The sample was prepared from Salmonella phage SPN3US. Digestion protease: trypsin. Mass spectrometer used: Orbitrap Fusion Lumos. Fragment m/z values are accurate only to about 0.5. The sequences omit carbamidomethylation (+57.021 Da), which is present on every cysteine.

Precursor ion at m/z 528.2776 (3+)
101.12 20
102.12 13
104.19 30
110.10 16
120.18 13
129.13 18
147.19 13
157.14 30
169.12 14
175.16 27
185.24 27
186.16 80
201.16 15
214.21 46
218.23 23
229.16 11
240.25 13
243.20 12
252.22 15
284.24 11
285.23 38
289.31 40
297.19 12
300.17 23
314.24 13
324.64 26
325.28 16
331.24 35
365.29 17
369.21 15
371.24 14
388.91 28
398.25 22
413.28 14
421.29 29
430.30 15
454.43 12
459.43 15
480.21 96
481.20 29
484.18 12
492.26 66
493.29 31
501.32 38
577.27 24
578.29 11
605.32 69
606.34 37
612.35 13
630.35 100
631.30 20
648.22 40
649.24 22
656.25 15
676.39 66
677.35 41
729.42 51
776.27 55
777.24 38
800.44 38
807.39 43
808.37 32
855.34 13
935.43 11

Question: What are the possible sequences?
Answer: HNLDPAQMALAFVR (prob. 99%)

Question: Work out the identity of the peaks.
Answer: 104.19 imm M, 110.10 imm H, 120.18 imm F, 157.14 y1-18, 175.16 y1, 252.22 b2, 289.31 b5(2+), 324.64 b6(2+), 365.29 b3, 388.91 b7(2+), 421.29 y3, 454.43 b8(2+), 480.21 b4, 481.20 b4 M+1, 492.26 y4, 577.27 b5, 578.29 b5 M+1, 605.32 y5, 648.22 b6, 649.24 b6 M+1, 676.39 y6, 776.27 b7, 807.39 y7, 935.43 y8

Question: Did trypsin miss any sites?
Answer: Zero missed sites.